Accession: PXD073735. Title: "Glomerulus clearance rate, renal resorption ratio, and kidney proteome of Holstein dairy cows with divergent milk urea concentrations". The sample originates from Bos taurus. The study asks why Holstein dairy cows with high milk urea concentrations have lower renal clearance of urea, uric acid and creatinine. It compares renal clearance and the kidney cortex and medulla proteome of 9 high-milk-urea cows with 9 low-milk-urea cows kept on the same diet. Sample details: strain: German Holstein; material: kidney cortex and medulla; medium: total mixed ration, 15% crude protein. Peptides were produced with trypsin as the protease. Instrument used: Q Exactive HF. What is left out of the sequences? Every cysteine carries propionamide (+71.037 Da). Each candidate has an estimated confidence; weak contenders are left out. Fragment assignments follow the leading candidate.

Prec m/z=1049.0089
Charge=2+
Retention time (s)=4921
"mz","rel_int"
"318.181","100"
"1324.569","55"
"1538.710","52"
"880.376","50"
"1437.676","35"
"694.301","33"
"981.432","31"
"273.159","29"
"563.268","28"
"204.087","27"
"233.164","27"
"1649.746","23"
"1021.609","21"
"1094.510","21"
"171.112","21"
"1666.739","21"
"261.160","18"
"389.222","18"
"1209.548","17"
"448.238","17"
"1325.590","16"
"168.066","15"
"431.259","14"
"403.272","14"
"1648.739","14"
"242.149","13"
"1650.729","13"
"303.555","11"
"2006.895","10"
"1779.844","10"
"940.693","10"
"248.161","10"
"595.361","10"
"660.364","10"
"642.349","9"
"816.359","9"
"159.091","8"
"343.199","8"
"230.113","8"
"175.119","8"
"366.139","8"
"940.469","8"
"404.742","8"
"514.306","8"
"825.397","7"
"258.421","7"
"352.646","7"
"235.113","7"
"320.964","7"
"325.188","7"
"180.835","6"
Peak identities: 248.161 -> y2, 448.238 -> y4, 563.268 -> y5, 694.301 -> y6, 880.376 -> y7, 981.432 -> y8, 1094.510 -> y9, 1209.548 -> y10, 1324.569 -> y11, 1437.676 -> y12, 1538.710 -> y13, 1666.739 -> y14, 1779.844 -> y15, 171.112 -> b2, 318.181 -> b3, 431.259 -> b4, 660.364 -> b6, 1648.739 -> y14-H2O, 1649.746 -> y14-NH3, 642.349 -> b6-H2O, 403.272 -> a4, 230.113 -> internal QT, 233.164 -> internal FI-CO, 242.149 -> internal IQ, 261.160 -> internal FI, 325.188 -> internal IQT-H2O, 343.199 -> internal IQT, 159.091 -> immonium W
Sequence: AVFIQTLDDLTWMDAETK, 0.99
Precursor mass error: -4.9 ppm
Matched intensity: 72%
Bond coverage: 14 of 17
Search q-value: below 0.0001
Protein: Neprilysin (MME, E1BPL8)
Species: Bos taurus